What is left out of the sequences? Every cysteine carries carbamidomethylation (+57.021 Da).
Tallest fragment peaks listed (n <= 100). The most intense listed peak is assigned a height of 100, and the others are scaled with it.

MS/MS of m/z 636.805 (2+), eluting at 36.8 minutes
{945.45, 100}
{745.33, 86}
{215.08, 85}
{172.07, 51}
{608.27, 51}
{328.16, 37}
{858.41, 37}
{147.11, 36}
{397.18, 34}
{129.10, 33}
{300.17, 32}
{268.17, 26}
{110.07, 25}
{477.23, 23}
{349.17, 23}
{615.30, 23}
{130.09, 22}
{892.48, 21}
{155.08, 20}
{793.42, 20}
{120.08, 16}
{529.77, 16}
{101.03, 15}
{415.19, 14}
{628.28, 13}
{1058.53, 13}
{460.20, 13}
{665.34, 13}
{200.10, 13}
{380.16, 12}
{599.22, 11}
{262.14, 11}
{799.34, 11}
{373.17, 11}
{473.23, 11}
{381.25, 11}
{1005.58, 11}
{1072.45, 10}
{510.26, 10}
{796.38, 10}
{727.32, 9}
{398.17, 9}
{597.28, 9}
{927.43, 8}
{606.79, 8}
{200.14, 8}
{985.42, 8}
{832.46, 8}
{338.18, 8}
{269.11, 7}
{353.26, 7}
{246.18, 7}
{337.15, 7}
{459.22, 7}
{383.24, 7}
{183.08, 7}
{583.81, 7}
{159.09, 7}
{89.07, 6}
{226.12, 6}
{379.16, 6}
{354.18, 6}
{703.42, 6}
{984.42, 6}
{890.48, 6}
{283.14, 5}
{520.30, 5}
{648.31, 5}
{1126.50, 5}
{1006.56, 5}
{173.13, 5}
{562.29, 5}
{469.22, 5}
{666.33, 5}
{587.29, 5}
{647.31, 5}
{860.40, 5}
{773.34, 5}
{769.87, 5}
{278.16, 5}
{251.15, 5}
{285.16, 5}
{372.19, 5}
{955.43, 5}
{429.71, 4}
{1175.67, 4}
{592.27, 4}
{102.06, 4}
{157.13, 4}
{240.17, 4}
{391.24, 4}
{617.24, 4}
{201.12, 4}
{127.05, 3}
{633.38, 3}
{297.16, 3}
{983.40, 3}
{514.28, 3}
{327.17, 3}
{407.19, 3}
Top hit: [Carbamyl]-GNLSIHMQSDK (confident)
Chemical formula: C51H85N17O19S | Explained intensity: 62% | Backbone bonds with an ion: 10 of 10 | Measured neutral mass: 1271.595 Da | Order taken from the database: none
Peak identities:
147.11: y1
262.14: y2
349.17: y3
477.23: y4
608.27: y5
745.33: y6
373.17: y6^2
858.41: y7
429.71: y7^2
945.45: y8
473.23: y8^2
1058.53: y9
529.77: y9^2
101.03: b1
215.08: b2
328.16: b3
415.19: b4
665.34: b6
796.38: b7
1126.50: b10
129.10: y1-H2O
130.09: y1-NH3
459.22: y4-H2O
460.20: y4-NH3
727.32: y6-H2O
927.43: y8-H2O
397.18: b4-H2O
510.26: b5-H2O
648.31: b6-NH3
300.17: a3
628.28: precursor-NH3^2
173.13: int(LS-CO)
201.12: int(LS)
251.15: int(IH)
269.11: int(HM)
338.18: int(SIH)
469.22: int(SIHM)
110.07: immonium H

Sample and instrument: This one is from Homo sapiens. Cleaved with trypsin. MS/MS fragmentation: HCD.